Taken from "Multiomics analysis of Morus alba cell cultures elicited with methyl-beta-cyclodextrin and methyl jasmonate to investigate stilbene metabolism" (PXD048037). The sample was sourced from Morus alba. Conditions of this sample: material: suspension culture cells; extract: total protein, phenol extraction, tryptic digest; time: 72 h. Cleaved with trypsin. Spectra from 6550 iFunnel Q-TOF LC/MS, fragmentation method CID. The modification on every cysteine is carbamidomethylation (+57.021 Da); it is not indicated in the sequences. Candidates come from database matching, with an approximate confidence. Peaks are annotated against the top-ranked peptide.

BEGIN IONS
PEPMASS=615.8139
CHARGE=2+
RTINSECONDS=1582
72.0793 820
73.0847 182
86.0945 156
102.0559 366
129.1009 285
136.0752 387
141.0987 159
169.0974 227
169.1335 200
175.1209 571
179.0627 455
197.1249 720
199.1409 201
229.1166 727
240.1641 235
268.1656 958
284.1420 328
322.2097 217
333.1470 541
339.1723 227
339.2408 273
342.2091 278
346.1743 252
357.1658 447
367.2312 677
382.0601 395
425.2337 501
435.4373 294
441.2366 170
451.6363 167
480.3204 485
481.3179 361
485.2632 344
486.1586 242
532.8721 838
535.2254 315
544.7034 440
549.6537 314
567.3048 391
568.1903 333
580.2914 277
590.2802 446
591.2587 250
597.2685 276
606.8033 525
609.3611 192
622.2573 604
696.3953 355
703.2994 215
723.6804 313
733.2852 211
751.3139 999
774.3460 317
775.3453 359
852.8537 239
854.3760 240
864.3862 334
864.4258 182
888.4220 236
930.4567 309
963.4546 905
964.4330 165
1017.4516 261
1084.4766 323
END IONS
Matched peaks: {"y5": 535.2254, "y6 +S": 622.2573, "y7 +E": 751.3139, "y8 +L": 864.3862, "y9 +V": 963.4546, "y11 2+ +PV": 580.2914, "b2 +AP": 169.0974, "b3 +V": 268.1656, "b4 +V": 367.2312, "b5 +L": 480.3204, "b6 +E": 609.3611, "b7 +S": 696.3953, "y1-H2O": 129.1009, "y7-H2O": 733.2852, "a4": 339.2408, "precursor-H2O 2+": 606.8033, "imm(V)": 72.0793, "imm(L/I)": 86.0945, "imm(E)": 102.0559}
Candidates, best first:
- APVVLESGNGCK (very high)
Precursor error: +4.7 ppm
Explained intensity: 37%
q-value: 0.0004